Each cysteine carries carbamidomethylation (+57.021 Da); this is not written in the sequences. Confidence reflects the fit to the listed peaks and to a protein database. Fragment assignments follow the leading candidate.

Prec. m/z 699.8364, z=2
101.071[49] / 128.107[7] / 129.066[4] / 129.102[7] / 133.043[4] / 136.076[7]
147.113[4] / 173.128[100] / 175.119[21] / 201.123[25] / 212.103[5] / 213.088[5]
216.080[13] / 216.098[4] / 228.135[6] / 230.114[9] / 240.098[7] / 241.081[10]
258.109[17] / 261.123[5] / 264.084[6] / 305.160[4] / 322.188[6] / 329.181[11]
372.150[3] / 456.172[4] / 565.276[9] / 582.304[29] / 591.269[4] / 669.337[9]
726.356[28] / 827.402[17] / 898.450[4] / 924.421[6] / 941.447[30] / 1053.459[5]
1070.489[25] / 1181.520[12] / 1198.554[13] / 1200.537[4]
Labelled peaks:
175.119  y1 +R
322.188  y2 +F
582.304  y4 +PY
669.337  y5 +S
726.356  y6 +G
827.402  y7 +T
941.447  y8 +N
1070.489  y9 +E
1198.554  y10 +Q
201.123  b2 +TV
329.181  b3 +Q
305.160  y2-NH3
565.276  y4-NH3
924.421  y8-NH3
1053.459  y9-NH3
1181.520  y10-NH3
591.269  y10-NH3^2+
173.128  a2
216.098  internal NT
228.135  internal VQ
230.114  internal QE-CO
240.098  internal QE-H2O
258.109  internal QE
261.123  internal PY
372.150  internal QEN
101.071  Q immonium
136.076  Y immonium
Assignment: TVQENTGSPYFR, confident, 99%
Chemical formula: C61H91N17O21
Error: +0.5 ppm
Cleavages seen: 9 of 11
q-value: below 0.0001
Observed mass: 1397.658 Da

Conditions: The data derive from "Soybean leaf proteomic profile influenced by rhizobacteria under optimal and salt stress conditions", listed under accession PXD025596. Source species: Glycine max. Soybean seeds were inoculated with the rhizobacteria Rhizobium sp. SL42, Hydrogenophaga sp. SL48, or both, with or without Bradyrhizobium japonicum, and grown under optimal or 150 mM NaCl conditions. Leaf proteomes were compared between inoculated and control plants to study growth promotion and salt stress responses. Experimental condition: material: leaf; setting: growth chamber, vermiculite; time: 28 days after planting. Proteolysis was carried out with trypsin. Note that the instrument was Q Exactive HF.